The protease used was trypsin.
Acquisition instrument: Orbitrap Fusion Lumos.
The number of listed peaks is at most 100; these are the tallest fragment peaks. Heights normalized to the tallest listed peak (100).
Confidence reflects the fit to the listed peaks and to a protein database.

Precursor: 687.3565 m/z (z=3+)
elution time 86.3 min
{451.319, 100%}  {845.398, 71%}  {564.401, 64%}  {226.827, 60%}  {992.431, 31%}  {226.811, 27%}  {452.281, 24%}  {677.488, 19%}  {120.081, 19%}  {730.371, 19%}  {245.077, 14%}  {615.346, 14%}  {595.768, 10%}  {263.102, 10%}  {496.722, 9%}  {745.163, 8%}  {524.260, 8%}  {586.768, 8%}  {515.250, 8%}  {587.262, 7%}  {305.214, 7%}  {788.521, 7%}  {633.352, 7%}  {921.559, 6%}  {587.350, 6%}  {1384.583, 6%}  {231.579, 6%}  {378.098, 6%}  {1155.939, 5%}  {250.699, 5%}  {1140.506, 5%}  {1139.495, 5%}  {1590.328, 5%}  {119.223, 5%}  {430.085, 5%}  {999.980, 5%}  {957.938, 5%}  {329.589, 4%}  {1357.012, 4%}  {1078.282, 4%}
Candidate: [+304.2071]-FYDDM[+15.9949]FDELLK[+304.2071]
Reliability: 0.99
Other contenders: none found
Modified residues: a TMTpro tag on the N-terminus, oxidation on M5 and a TMTpro tag on K11; Formula: C83[13C]14H144N14[15N]4O28S; Monoisotopic mass: 2059.0469 Da; Precursor error: +0.4 ppm; Bond coverage: 9 of 10; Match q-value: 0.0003; Precursor neutral mass: 2059.048 Da; Stretches of unproven order: D7-E8
Matched peaks:
m/z 451.319: y1
m/z 564.401: y2
m/z 677.488: y3
m/z 921.559: y5
m/z 452.281: b1
m/z 615.346: b2
m/z 730.371: b3
m/z 845.398: b4
m/z 992.431: b5
m/z 1139.495: b6
m/z 788.521: y4-H2O
m/z 587.350: a2
m/z 245.077: internal DE
m/z 263.102: internal FD
m/z 378.098: internal DDM[+15.9949]
m/z 120.081: F immonium
m/z 305.214: whole tag
m/z 1140.506: b6 iso1